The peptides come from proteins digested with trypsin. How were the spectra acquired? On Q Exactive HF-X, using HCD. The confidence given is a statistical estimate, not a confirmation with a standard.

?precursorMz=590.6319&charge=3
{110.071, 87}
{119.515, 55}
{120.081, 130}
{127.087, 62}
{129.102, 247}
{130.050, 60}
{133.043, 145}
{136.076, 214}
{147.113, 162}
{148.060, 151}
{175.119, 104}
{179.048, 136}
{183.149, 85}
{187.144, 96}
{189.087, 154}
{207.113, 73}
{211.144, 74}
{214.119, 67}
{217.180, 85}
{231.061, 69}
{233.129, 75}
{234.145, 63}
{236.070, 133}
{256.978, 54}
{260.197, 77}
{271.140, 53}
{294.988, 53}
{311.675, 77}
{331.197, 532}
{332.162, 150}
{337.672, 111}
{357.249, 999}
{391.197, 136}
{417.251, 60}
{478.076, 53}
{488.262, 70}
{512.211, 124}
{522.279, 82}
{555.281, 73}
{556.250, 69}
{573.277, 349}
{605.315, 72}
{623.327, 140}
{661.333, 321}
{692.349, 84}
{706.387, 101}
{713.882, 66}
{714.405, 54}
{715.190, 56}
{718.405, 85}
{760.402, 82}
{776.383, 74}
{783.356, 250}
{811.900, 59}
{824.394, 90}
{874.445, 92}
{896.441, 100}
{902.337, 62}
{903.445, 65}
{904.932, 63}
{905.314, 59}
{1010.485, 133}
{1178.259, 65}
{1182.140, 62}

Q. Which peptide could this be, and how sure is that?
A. RGPPGGTC(+57.02)LNVGC(+57.02)IPSK [very strong, 99%]

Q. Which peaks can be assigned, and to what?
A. y1-H2O+ = 129.102, Imm-C(cam) = 133.043, y1+ = 147.113, b5++ = 233.129, y2+ = 234.145, internal-NVG = 271.140, y3+ = 331.197, b6+ = 522.279, b11++ = 555.281, b7-H2O+ = 605.315, b7+ = 623.327, y6+ = 661.333, y7+ = 760.402, b8+ = 783.356, y8+ = 874.445, b9+ = 896.441, b10+ = 1010.485

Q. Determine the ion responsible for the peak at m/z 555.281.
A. m/z 555.281 is labelled b11++, which refers to the first 11 residues (RGPPGGTCLNV), charge 2+.

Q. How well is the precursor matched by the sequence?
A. The error is +1.5 ppm relative to the theoretical m/z of 590.6310.

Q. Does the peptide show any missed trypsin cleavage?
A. Missed cleavages: 1; C-terminal to R1.

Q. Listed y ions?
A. y1, y2, y3, y6, y7 and y8.